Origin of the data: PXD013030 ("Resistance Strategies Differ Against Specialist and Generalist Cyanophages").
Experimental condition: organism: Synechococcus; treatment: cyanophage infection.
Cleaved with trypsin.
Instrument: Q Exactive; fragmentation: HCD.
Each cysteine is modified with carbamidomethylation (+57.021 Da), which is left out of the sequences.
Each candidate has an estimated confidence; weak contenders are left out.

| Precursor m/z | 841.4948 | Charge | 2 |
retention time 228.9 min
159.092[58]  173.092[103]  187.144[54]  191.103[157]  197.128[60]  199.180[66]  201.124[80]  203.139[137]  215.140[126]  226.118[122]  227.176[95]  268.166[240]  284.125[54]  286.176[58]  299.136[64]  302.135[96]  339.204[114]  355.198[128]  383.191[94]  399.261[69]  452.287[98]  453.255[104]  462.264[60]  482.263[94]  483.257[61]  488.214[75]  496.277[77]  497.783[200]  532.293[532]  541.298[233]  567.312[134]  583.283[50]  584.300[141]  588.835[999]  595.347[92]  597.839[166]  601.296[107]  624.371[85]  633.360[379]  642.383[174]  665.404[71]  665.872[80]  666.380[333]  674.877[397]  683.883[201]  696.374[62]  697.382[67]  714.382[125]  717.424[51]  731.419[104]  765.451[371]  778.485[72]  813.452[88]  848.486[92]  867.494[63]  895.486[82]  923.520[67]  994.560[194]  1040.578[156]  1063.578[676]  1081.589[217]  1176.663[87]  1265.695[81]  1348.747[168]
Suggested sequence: VPADVLAVTGASIATLLA (confidence 98%)
Modifications: none; Molecular formula: C76H132N18O24; Calculated monoisotopic mass: 1680.9662 Da; Matched intensity: 35%; Cleavages seen: 11 of 17; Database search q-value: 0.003; Neutral mass: 1680.975 Da; Peptide ends: one end was not made by the enzyme; Stretches of unproven order: V1-P2, T9-G10, I13-L16, L17-A18
Marked peaks: b2 = 197.128 | y2 = 203.139 | b3 = 268.166 | internal PAD = 284.125 | internal IAT = 286.176 | a4 = 355.198 | b4 = 383.191 | y4-18 = 399.261 | b5 = 482.263 | internal PADVL = 496.277 | internal PADVLA = 567.312 | b6 = 595.347 | b7 = 666.380 | b8 = 765.451 | b9-18 = 848.486 | b10 = 923.520 | b11 = 994.560 | b12-18 = 1063.578 | b12 = 1081.589 | b13-18 = 1176.663 | b15-18 = 1348.747